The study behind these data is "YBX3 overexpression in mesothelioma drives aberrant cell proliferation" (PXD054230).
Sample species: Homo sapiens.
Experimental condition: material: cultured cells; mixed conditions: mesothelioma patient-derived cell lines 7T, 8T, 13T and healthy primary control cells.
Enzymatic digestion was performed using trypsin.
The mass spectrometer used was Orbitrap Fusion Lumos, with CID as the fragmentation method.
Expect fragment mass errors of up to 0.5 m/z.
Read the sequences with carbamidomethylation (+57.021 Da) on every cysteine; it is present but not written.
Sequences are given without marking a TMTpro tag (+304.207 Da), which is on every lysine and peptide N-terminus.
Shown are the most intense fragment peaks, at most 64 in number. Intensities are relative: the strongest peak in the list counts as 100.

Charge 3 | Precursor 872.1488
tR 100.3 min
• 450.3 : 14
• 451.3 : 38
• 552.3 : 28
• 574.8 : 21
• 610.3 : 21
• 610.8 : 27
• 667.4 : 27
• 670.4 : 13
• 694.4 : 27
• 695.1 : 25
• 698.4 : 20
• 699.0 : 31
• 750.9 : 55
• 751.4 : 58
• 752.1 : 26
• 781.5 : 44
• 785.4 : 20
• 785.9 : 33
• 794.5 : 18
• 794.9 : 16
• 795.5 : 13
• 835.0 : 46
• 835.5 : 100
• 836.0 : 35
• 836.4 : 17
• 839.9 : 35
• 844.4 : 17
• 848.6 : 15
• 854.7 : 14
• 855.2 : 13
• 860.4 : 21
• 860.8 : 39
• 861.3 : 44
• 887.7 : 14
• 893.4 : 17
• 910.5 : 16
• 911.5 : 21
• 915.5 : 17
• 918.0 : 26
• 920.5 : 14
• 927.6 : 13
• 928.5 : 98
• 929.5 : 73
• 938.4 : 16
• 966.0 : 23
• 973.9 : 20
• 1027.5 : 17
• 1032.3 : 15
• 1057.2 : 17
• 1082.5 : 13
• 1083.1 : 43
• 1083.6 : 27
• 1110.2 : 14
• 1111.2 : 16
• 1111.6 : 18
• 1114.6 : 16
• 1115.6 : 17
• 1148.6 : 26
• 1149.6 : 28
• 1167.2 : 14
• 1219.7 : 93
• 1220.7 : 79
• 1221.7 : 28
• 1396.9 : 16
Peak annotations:
m/z 451.3: y1 +K
m/z 552.3: y2 +T
m/z 667.4: y3 +D
m/z 781.5: y4 +N
m/z 928.5: y5 +F
m/z 1027.5: y6 +V
m/z 1114.6: y7 +S
m/z 698.4: y10²⁺ +PAL
m/z 920.5: b5
m/z 1148.6: b7 +EV
m/z 1219.7: b8 +A
m/z 694.4: b10²⁺ +PA
m/z 750.9: b11²⁺ +L
m/z 794.5: b12²⁺ +S
m/z 1032.3: b16²⁺
m/z 1083.1: b17²⁺ +T
m/z 910.5: y5-H2O
m/z 911.5: y5-NH3
m/z 785.4: b12-H2O²⁺
m/z 835.0: b13-H2O²⁺
m/z 929.5: y5+i
m/z 1220.7: b8+i
Peptide: LWNTTEVAPALSVFNDTK (99%)
Modifications: only the fixed ones; Formula: C107[13C]14H190N24[15N]4O35; Monoisotopic mass: 2613.4299 Da; Matched intensity: 46%; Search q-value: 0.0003; From protein: Striatin (STRN, O43815); Residues: 595-612; Species: Homo sapiens; Neutral mass: 2613.425 Da; Residues whose order the peaks leave open: L1-T5, E6-V7, P9-A10